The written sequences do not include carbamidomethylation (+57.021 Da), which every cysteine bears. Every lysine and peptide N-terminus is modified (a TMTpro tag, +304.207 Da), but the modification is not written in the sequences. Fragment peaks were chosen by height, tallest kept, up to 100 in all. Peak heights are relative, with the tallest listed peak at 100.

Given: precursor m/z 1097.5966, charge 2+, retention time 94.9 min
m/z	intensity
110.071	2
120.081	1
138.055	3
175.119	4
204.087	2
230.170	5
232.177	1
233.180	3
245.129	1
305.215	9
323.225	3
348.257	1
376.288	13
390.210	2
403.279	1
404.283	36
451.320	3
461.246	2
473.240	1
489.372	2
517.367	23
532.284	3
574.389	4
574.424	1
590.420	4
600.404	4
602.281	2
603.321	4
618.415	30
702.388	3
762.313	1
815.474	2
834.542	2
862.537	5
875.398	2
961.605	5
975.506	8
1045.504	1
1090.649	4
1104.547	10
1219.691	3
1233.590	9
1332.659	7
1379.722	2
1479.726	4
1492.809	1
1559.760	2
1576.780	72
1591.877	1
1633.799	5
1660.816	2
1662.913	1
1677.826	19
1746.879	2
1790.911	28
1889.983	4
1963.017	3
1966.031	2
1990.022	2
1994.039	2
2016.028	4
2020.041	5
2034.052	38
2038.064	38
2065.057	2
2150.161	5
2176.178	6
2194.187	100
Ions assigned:
175.119 → y1
390.210 → y4
461.246 → y5
532.284 → y6
603.321 → y7
702.388 → y8
815.474 → y9
975.506 → y10
1104.547 → y11
1233.590 → y12
1332.659 → y13
1479.726 → y14
1576.780 → y15
1677.826 → y16
1790.911 → y17
404.283 → b1
517.367 → b2
618.415 → b3
862.537 → b5
961.605 → b6
1090.649 → b7
1219.691 → b8
1379.722 → b9
1492.809 → b10
1591.877 → b11
1662.913 → b12
1559.760 → y15-17
600.404 → b3-18
376.288 → a1
489.372 → a2
590.420 → a3
834.542 → a5
2194.187 → parent
245.129 → int. PF
473.240 → int. PFVE
602.281 → int. PFVEE
762.313 → int. PFVEEC
120.081 → immonium F
305.215 → whole tag
Suggested sequence: VLTPFVEECLVAAAGGTR
ID confidence: confident, 99%
Formula: C91[13C]7H161N23[15N]2O29S | Theoretical neutral mass: 2193.1788 Da | Matched intensity: 74% | Bonds covered: 15 of 17 | Protein match: Electrogenic aspartate/glutamate antiporter SLC25A13, mitochondrial (Slc25a13, F1LZW6) | Organism: Rattus norvegicus | Cleavage: one end was not made by the enzyme

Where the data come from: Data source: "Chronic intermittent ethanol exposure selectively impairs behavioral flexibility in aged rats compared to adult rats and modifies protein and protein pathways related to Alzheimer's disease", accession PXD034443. Species of origin: Rattus norvegicus. Sample details: material: hippocampus; time: aged (70 weeks old at start); tmt mix: ethanol gavage and water gavage rats; fraction: 10. Digestion of the proteins employed trypsin. Recorded on Q Exactive HF.